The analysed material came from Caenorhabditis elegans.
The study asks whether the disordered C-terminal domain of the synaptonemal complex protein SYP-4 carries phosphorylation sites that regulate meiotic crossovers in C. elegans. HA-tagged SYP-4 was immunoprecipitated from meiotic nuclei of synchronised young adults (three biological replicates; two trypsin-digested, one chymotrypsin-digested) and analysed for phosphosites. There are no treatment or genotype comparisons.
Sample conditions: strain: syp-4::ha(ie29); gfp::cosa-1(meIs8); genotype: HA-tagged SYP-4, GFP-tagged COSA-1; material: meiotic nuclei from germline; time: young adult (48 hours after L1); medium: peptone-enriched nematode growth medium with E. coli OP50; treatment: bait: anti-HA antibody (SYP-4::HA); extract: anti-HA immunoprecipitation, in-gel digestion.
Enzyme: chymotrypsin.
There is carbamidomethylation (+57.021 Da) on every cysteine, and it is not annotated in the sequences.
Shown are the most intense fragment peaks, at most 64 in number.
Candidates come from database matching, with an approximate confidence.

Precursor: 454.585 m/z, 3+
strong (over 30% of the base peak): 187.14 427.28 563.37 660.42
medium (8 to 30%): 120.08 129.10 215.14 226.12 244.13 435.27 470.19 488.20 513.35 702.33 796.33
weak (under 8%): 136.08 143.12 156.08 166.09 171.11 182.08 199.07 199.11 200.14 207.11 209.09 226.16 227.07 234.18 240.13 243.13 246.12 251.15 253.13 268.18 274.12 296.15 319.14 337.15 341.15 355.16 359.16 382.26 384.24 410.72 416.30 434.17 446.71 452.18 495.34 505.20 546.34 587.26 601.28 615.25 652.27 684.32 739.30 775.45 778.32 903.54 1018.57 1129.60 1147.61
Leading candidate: TLEDKDPKRLF, probability 0.99
Modifications: none; Calculated mass: 1360.7351 Da; Matched intensity: 57%; Backbone bonds with an ion: 8 of 10; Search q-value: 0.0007; Protein: Small ribosomal subunit protein uS4 (rps-9, Q20228); Protein positions: 61-71; Observed mass: 1360.733 Da; Stretches of unproven order: T1-L2, R9-L10
Annotation: immonium F (120.08); y1 (166.09); a2 (187.14); b2 (215.14); int. PK (226.16); int. LE (243.13); int. DK (244.13); int. DKD (359.16); int. PKR (382.26); y3 (435.27); int. EDKD (488.20); int. PKRL (495.34); y4-17 (546.34); y4 (563.37); y5 (660.42); b6-18 (684.32); b6 (702.33); y6 (775.45); y7 (903.54); y8 (1018.57); y9-18 (1129.60); y9 (1147.61)